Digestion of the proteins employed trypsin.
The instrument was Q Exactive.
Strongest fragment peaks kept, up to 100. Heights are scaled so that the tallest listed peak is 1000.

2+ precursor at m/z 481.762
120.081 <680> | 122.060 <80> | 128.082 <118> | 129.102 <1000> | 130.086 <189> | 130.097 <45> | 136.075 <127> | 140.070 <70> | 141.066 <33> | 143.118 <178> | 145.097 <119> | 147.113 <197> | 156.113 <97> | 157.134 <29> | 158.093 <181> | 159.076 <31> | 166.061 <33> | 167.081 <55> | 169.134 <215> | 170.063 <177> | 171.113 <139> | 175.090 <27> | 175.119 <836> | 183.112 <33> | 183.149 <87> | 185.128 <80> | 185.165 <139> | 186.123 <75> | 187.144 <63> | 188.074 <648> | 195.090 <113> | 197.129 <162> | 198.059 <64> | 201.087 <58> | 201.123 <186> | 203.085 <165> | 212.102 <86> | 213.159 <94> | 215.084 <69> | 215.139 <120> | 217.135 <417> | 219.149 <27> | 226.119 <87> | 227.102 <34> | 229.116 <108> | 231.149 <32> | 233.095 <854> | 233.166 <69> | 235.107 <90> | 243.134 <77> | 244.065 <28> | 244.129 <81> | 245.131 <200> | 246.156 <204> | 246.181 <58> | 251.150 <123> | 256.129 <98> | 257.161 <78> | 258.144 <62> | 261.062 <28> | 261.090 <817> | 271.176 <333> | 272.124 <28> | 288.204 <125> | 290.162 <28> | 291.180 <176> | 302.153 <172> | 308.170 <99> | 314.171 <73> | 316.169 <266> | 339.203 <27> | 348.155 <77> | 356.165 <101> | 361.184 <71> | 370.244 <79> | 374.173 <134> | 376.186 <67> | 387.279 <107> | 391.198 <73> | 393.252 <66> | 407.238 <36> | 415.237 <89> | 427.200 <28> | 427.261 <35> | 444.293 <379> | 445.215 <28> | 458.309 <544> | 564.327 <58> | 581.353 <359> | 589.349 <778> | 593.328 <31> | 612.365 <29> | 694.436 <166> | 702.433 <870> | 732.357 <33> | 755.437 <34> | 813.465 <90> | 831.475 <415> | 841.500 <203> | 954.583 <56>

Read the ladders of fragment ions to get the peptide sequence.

Precursor: m/z 481.762; charge: 2+; neutral mass: 961.509 Da.

y series read C-terminus first; origin at water plus a proton (19.018):
y1 175.119: +156.101 = R
y2 288.204: +113.085 = L/I
y4 458.309: +170.105 = possibly A + V, or G + L/I
y5 589.349: +131.040 = M
y6 702.433: +113.084 = L/I
y7 831.475: +129.042 = E
From the last y ion up to MH+: 131.04 = M

b ions: N-terminus first, starting mass one proton (1.007):
b2 261.090: +260.083 = possibly E + M
b3 374.173: +113.083 = L/I

These singly charged ions give only part of the sequence: MELM[170.105]LR. L stands for leucine or isoleucine, which have the same mass.

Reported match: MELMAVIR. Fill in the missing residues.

The gap of 170.105 is AV, calculated 170.106.
The whole peptide comes to 961.509 Da, against 961.509 measured.

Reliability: 99%
Labelled peaks: y1 175.119, y2 288.204, y4 458.309, y5 589.349, y6 702.433, y7 831.475, b2 261.090, b3 374.173, y1-NH3 158.093, y2-NH3 271.176, y3-NH3 370.244, y7-H2O 813.465, y7-H2O++ 407.238, b3-H2O 356.165, a2 233.095, int. MAV 302.153, int. LMA 316.169, int. LMAV 415.237, int. ELMA 445.215